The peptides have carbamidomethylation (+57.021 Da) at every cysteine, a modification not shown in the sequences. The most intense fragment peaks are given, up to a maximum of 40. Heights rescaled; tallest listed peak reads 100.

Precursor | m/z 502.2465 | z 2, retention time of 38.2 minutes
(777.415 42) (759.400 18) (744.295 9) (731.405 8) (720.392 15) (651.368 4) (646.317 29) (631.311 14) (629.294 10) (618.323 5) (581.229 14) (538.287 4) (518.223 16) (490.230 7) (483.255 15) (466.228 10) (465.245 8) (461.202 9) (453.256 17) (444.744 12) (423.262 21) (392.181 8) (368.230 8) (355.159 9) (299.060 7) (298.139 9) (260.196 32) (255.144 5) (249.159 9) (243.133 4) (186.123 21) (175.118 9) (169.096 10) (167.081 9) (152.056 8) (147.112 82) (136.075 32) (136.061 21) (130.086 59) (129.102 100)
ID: KGS(ph)LDYLK [near certain, 99%]
PTMs: phosphorylation on S3
Chemical formula: C42H71N10O16P
Theoretical neutral mass: 1002.4787 Da
Matched intensity: 75%
Organism: Mus musculus
Order not shown by the fragments: K1-G2
Peaks accounted for:
y1-H2O 129.10
y1-NH3 130.09
imm Y 136.08
y1 147.11
b2-NH3 169.10
b2 186.12
b3-H3PO4 255.14
y2 260.20
b4-H3PO4 368.23
internal-LDY 392.18
y3 423.26
p-H3PO4++ 453.26
b5-H3PO4 483.26
y4 538.29
b5 581.23
b6-H3PO4 646.32
y5 651.37
y6-H3PO4 720.39
b6 744.30
b7-H3PO4 759.40
y7-H3PO4 777.42

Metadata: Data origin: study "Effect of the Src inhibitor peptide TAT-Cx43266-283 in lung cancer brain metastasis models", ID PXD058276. Sample organism: Mus musculus. Experimental condition: extract: phosphopeptides (titanium dioxide enrichment). The digesting enzyme was trypsin. Mass spectrometer: Q Exactive.